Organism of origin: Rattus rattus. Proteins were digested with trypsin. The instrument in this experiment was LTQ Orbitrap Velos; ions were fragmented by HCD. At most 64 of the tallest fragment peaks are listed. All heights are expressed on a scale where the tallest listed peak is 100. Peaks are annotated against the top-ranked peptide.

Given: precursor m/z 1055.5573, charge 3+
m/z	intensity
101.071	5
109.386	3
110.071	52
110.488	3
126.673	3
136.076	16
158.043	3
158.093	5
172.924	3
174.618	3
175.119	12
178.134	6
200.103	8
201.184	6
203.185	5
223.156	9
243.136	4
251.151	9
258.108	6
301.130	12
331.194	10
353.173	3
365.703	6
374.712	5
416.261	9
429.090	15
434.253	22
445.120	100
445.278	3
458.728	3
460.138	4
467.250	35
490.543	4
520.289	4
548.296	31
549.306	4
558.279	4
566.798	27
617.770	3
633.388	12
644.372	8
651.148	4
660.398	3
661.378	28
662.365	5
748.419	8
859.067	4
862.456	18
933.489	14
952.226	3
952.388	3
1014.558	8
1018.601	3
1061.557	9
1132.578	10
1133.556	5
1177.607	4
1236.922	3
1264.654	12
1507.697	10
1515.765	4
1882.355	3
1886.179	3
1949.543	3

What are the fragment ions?
101.071 → immonium Q
110.071 → immonium H
136.076 → immonium Y
158.093 → y1-NH3
175.119 → y1
200.103 → internal AQ
223.156 → internal HL-CO
243.136 → internal LE
251.151 → internal HL
258.108 → internal QE
301.130 → internal YH
416.261 → y3
434.253 → b1
548.296 → b2
549.306 → b2 iso1
633.388 → a3
644.372 → y5
661.378 → b3
748.419 → b4
862.456 → b5
933.489 → b6
1014.558 → y8
1061.557 → b7
1132.578 → b8
1177.607 → y9
1264.654 → y10

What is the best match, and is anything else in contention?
{"(itraq8)-ENISNAQALLEYHLSYLQEVEQLR": "confident, 99%"}

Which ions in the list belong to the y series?
y1, y3, y5, y8, y9 and y10.

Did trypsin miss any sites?
There are none.

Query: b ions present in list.
b1, b2, b3, b4, b5, b6, b7 and b8.